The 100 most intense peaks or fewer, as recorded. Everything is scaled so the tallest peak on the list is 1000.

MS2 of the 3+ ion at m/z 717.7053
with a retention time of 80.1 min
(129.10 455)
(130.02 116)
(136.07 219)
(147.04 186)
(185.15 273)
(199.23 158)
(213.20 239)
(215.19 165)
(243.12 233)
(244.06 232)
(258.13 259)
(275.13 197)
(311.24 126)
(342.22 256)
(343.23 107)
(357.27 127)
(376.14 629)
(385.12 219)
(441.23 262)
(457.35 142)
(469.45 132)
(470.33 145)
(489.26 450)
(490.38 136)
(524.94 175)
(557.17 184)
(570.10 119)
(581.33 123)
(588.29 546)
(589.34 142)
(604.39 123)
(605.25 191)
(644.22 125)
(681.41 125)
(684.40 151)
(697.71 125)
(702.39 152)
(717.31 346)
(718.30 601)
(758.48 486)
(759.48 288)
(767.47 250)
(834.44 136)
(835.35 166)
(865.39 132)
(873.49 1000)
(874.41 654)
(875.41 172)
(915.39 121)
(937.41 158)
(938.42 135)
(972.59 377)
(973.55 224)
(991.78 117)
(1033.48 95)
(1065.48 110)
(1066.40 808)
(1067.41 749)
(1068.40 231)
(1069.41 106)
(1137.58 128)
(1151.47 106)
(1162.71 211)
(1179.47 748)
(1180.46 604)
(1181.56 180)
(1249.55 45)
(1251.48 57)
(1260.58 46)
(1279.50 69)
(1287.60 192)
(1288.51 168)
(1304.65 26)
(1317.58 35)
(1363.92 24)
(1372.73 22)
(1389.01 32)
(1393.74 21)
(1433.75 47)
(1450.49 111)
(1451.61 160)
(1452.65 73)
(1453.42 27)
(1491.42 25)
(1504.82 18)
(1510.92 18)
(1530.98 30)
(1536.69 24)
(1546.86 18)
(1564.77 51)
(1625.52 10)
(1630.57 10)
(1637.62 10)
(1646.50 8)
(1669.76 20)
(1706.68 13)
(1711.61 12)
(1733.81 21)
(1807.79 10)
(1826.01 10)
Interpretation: KFGGTIDDCELVDGLVLTQK 0.99
Chemical formula: C94H155N23O32S
Calculated mass: 2150.0929 Da
Precursor error: +0.5 ppm
Explained intensity: 51%
Backbone bonds with an ion: 13 of 19
From protein: T-complex protein 1 subunit delta (cct4.L, Q6GN66)
Protein positions: 213-232
Taxon: Xenopus laevis
Explained peaks: {"129.10": "y1-H2O", "147.04": "y1", "258.13": "b2-H2O or y2-NH3", "275.13": "y2", "376.14": "y3", "469.45": "b9^2", "489.26": "y4", "490.38": "y4 13C", "581.33": "b11-H2O^2", "588.29": "y5", "589.34": "y5 13C", "604.39": "b6", "684.40": "y6-NH3", "697.71": "b13^2", "702.39": "b7-NH3", "758.48": "y7", "759.48": "y7 13C", "834.44": "b8", "873.49": "y8", "874.41": "y8 13C", "937.41": "b9", "972.59": "y9", "973.55": "y9 13C", "1066.40": "b10", "1179.47": "b11", "1180.46": "b11 13C", "1260.58": "b12-H2O", "1317.58": "y12", "1393.74": "b13", "1450.49": "b14"}

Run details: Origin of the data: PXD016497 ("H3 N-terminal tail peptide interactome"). Organism of origin: Xenopus laevis. Streptavidin beads carrying biotinylated H3.3 tail peptides incubated with interphase or mitotic egg extracts, washed, on-bead trypsin/LysC digestion, C18 StageTip desalting; RSLCnano nanoLC coupled to an Orbitrap Fusion Tribrid; Sequest HF search (Proteome Discoverer). Sample details: material: egg extract; extract: biotinylated H3.3 N-terminal tail peptide pull-down, streptavidin beads. For digestion, trypsin was used. Acquired with HCD fragmentation. Low-resolution MS/MS; allow 0.5 m/z on fragment masses.